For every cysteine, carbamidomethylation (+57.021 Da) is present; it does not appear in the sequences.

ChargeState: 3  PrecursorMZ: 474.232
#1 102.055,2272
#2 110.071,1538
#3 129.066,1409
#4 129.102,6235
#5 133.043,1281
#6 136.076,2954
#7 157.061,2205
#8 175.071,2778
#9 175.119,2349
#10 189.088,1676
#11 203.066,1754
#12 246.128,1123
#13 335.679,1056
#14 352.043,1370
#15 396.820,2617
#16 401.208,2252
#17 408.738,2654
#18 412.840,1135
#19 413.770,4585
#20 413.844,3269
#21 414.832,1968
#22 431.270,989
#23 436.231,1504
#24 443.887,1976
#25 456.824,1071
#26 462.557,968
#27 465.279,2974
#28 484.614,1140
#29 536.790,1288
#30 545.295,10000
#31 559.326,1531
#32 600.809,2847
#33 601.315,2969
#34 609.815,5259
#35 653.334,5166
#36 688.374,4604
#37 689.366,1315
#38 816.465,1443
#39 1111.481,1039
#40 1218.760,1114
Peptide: N(deam)SECLKEQQKR (firm)
Mods: deamidation on N1
Formula: C56H97N19O22S
Calculated mass: 1419.6776 Da
Bonds covered: 9 of 10
From protein: Schlafen family member 5 (SLFN5, Q08AF3)
Residues the ladder does not order: Q9-K10
Annotated peaks:
- 102.055: E immonium
- 133.043: C(cam) immonium
- 175.071: a_2
- 175.119: y_1
- 203.066: b_2
- 408.738: y_6(2+)
- 431.270: y_3
- 465.279: y_7(2+)
- 545.295: y_8(2+)
- 559.326: y_4
- 600.809: y_9-H2O(2+)
- 601.315: y_9-H2O(2+) M+1
- 609.815: y_9(2+)
- 653.334: y_10(2+)
- 688.374: y_5
- 816.465: y_6

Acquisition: organism=Homo sapiens. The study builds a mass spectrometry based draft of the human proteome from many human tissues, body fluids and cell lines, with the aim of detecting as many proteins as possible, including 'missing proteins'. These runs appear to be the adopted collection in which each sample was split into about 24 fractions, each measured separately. Proteins were digested with trypsin. Precursors were fragmented using HCD.